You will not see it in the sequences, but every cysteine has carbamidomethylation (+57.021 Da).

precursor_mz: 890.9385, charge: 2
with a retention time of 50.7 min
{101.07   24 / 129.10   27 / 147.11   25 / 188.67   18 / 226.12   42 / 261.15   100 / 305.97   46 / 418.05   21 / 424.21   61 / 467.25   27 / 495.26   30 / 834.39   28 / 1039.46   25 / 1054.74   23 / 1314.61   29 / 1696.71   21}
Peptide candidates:
#1 LPQQFQGDQLMAYGGK 0.90
Molecular formula: C79H121N21O24S
Calculated monoisotopic mass: 1779.8614 Da
Precursor mass error: +0.6 ppm
Intensity explained: 67%
Bond coverage: 6 of 15
Organism: Homo sapiens
Stretches of unproven order: P2-Q4, F5-M11
Peak annotations: 101.07: Q immonium; 129.10: y1-H2O; 147.11: y1; 226.12: internal PQ; 261.15: y3; 424.21: y4; 495.26: y5; 834.39: y15^2; 1314.61: y12

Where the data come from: The sample is from Homo sapiens. The sample: run type: fraction series; material: kidney cortex biopsy, pooled; fraction: gel slice 03. The protein sample was treated with trypsin for digestion. The spectra were recorded on Q Exactive HF.